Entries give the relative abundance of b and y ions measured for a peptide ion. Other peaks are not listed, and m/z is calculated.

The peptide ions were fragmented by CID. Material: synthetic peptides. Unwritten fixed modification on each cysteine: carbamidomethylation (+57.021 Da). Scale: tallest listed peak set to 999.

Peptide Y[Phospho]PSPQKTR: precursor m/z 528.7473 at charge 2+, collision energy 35
175.119   50 <y1>
266.664   10 <y4 2+>
276.167   170 <y2>
315.190   160 <y5 2+>
341.090   400 <b2>
358.706   999 <y6 2+>
391.168   20 <b6 2+>
404.262   110 <y3>
407.233   220 <y7 2+>
428.122   310 <b3>
441.691   40 <b7 2+>
532.320   30 <y4>
629.373   949 <y5>
653.233   50 <b5>
716.405   400 <y6>
781.328   130 <b6>
813.458   30 <y7>
882.376   30 <b7>

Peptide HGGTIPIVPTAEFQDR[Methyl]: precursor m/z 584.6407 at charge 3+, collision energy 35
282.150   40 <b6 2+>
304.162   10 <y2>
338.692   30 <b7 2+>
388.227   250 <b8 2+>
432.220   20 <y3>
436.753   10 <b9 2+>
466.241   40 <b5>
489.238   999 <y8 2+>
522.795   50 <b11 2+>
538.772   70 <y9 2+>
579.289   30 <y4>
643.841   10 <y11 2+>
660.851   40 <b13 2+>
676.378   170 <b7>
708.331   60 <y5>
724.880   20 <b14 2+>
775.446   519 <b8>
779.368   20 <y6>
977.469   190 <y8>

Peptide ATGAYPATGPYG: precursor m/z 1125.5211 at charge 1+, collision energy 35
336.155   20 <y3>
393.177   20 <y4>
464.214   20 <b5>
494.225   50 <y5>
561.267   20 <b6>
632.304   50 <b7>
662.314   999 <y7>
733.352   110 <b8>
790.373   130 <b9>
825.378   190 <y8>
887.426   10 <b10>
896.415   10 <y9>
953.436   170 <y10>
1050.489   140 <b11>

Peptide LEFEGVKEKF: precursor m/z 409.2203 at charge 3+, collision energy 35
166.086   20 <y1>
243.134   150 <b2>
354.208   60 <y6 2+>
418.729   20 <y7 2+>
492.263   999 <y8 2+>
551.319   10 <y4>
556.785   330 <y9 2+>
707.409   30 <y6>

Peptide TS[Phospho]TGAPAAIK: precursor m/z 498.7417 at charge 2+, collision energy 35
147.113   80 <y1>
250.166   20 <y5 2+>
260.197   250 <y2>
269.053   410 <b2>
285.684   30 <y6 2+>
314.195   50 <y7 2+>
331.234   250 <y3>
364.719   380 <y8 2+>
370.101   100 <b3>
402.271   70 <y4>
427.122   80 <b4>
448.218   100 <y9 2+>
570.361   200 <y6>
595.212   50 <b6>
627.382   999 <y7>
666.249   60 <b7>
728.430   909 <y8>
737.287   70 <b8>
850.371   120 <b9>
895.428   40 <y9>

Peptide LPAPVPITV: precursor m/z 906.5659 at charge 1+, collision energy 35
282.181   40 <b3>
379.234   90 <b4>
429.271   999 <y4>
478.302   999 <b5>
528.339   30 <y5>
575.355   110 <b6>
625.392   949 <y6>
688.439   719 <b7>
696.429   220 <y7>
789.487   270 <b8>
793.482   170 <y8>

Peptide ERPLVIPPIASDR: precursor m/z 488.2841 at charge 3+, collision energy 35
354.724   90 <b6 2+>
377.178   10 <y3>
378.206   999 <y7 2+>
403.250   80 <b7 2+>
434.748   30 <y8 2+>
448.215   10 <y4>
451.777   10 <b8 2+>
508.319   20 <b9 2+>
543.837   20 <b10 2+>
595.356   60 <b5>
658.352   70 <y6>
708.440   410 <b6>
755.405   90 <y7>

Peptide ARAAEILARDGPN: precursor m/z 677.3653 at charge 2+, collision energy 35
228.146   14 <b2>
230.114   29 <y2>
476.788   58 <b9 2+>
492.759   14 <y9 2+>
499.262   116 <b5>
528.278   14 <y10 2+>
534.301   999 <b10 2+>
558.263   43 <y5>
562.812   87 <b11 2+>
563.796   29 <y11 2+>
611.339   463 <b12 2+>
612.346   130 <b6>
629.300   72 <y6>
641.847   58 <y12 2+>
725.430   72 <b7>
742.384   29 <y7>
796.468   43 <b8>
855.468   87 <y8>
1055.548   14 <y10>
1126.585   72 <y11>